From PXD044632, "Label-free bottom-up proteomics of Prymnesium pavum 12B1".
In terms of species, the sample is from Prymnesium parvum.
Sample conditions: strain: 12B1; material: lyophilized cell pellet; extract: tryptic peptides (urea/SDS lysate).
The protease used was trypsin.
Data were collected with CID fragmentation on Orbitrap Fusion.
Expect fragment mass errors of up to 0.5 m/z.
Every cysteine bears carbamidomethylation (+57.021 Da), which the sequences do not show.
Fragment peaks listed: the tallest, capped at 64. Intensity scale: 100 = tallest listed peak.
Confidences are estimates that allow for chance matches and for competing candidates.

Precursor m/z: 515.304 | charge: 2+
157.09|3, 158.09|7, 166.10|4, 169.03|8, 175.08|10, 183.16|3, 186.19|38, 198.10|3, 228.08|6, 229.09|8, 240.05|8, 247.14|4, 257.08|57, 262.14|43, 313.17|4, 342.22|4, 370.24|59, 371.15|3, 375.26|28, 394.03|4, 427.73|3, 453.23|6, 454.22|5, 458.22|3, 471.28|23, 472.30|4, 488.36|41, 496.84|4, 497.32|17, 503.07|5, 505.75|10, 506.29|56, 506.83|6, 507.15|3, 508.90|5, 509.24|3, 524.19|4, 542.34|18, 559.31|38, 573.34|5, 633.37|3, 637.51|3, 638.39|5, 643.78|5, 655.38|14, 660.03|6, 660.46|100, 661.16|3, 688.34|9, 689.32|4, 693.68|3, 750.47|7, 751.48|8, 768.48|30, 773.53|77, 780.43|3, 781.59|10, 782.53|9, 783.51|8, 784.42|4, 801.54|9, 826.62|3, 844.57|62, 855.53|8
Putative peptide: NAALTAILSR - 99%
Matched intensity: 81%
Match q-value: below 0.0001
Protein match: Ubiquitin-like domain-containing protein (AB1Y20_000562, A0AB34K5P3)
Residues: 73-82
Neutral mass: 1028.593 Da
Residues whose order the peaks leave open: N1-A2
Ions assigned: y1+ at 175.08; y2+ at 262.14; y3+ at 375.26; y4+ at 488.36; y5+ at 559.31; y6+ at 660.46; y7+ at 773.53; y8+ at 844.57; b2+ at 186.19; b3+ at 257.08; b4+ at 370.24; b5+ at 471.28; b6+ at 542.34; b7+ at 655.38; b8+ at 768.48; b9+ at 855.53; y1-H2O+ at 157.09; y8-H2O+ at 826.62; b2-NH3+ at 169.03; b3-NH3+ at 240.05; b5-H2O+ at 453.23; b7-NH3+ at 638.39; b8-H2O+ at 750.47; b8-NH3+ at 751.48; a3+ at 229.09; a4+ at 342.22; prec-H2O++ at 506.29; b4+ isotope at 371.15; b5+ isotope at 472.30